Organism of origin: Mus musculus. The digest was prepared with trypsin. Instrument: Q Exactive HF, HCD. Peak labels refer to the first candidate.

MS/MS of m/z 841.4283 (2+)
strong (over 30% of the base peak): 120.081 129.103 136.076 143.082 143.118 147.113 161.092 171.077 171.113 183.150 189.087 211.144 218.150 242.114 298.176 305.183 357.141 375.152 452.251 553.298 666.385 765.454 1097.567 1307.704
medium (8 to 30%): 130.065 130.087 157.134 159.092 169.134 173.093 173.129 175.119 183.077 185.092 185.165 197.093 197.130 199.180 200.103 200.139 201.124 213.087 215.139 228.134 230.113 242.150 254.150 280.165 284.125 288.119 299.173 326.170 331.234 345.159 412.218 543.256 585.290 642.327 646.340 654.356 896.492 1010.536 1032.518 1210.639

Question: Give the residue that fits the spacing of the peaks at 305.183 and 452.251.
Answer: Here the gap is 147.068, a match for phenylalanine (F) with its residue mass of 147.068.

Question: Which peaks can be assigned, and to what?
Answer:
- imm. F, 120.081
- y1-H2O, 129.103
- y1-NH3, 130.087
- y1, 147.113
- a2, 161.092
- b2-H2O, 171.077
- int. TA, 173.093
- int. PL-CO, 183.150
- int. DP-CO, 185.092
- b2, 189.087
- int. LT-H2O, 197.130
- y2-H2O, 200.139
- y2-NH3, 201.124
- int. PL, 211.144
- int. DP, 213.087
- int. LT, 215.139
- y2, 218.150
- b3-H2O, 242.114
- int. PLS-H2O, 280.165
- int. ADP, 284.125
- int. TAD, 288.119
- int. PLS, 298.176
- y3, 305.183
- int. DPL, 326.170
- int. NMV, 345.159
- b4-H2O, 357.141
- b4, 375.152
- int. PLSN, 412.218
- y4, 452.251
- y5, 553.298
- b6, 585.290
- int. PLSNMV, 642.327
- y12++, 654.356
- y6, 666.385
- y7, 765.454
- y8, 896.492
- y9, 1010.536
- y10, 1097.567
- y12, 1307.704

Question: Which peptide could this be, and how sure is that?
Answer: STADPLSNMVLTFSAK, confident, 99%

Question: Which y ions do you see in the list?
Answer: y1, y2, y3, y4, y5, y6, y7, y8, y9, y10 and y12.

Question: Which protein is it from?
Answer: NADH dehydrogenase [ubiquinone] iron-sulfur protein 4, mitochondrial (Ndufs4, Q9CXZ1), residues 116 to 131.

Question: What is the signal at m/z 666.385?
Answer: The ion at m/z 666.385 is y6, corresponding to the last 6 residues (LTFSAK), charge 1+.

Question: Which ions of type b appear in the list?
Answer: b2, b4 and b6.